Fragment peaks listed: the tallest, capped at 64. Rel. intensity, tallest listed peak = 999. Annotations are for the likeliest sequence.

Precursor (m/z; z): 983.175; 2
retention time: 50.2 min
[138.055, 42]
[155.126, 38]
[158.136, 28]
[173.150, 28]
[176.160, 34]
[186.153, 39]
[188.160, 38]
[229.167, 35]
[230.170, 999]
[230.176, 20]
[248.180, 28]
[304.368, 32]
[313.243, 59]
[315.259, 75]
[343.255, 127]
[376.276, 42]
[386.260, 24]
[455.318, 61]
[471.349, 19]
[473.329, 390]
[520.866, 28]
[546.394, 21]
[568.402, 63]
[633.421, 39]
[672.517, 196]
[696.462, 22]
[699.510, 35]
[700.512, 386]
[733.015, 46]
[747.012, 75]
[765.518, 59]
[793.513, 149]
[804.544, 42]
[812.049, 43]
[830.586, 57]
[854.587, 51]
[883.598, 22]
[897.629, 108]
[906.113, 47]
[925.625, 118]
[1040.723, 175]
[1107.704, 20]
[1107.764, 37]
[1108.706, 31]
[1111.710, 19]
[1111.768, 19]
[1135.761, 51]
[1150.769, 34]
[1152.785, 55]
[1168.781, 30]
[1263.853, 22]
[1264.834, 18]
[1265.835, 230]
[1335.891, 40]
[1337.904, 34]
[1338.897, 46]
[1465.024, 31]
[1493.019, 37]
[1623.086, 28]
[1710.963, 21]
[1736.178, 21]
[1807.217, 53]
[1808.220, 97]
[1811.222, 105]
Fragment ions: 376.276 (y1), 473.329 (y2), 830.586 (y3), 1040.723 (y5), 520.866 (y5++), 1111.768 (y6), 1168.781 (y7), 1265.835 (y8), 633.421 (y8++), 1623.086 (y9), 812.049 (y9++), 343.255 (b1), 700.512 (b2), 854.587 (b4), 925.625 (b5), 1135.761 (b7), 1493.019 (b8), 747.012 (b8++), 455.318 (y2-H2O), 315.259 (a1), 672.517 (a2), 897.629 (a5), 1107.764 (a7), 1465.024 (a8), 471.349 (int. LK(tmt)), 568.402 (int. PLK(tmt)), 793.513 (int. PGAPLK(tmt)), 230.170 (cleaved tag)
Call: (tmt)-LK(tmt)PGAPLK(tmt)PK(tmt)
ID confidence: very high
Modified residues: a TMT 6/10/11-plex tag on the N-terminus, a TMT 6/10/11-plex tag on K2, a TMT 6/10/11-plex tag on K8 and a TMT 6/10/11-plex tag on K10
Calculated mass: 1964.3322 Da
Matched intensity: 73%
Bonds covered: 8 of 9
Neutral mass: 1964.335 Da

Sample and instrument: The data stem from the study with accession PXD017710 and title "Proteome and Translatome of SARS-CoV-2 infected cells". Sample source (organism): Homo sapiens. Sample details: run type: fraction series; material: cells; fraction: 8. Digestion: trypsin. Spectra were recorded on Q Exactive HF using HCD fragmentation.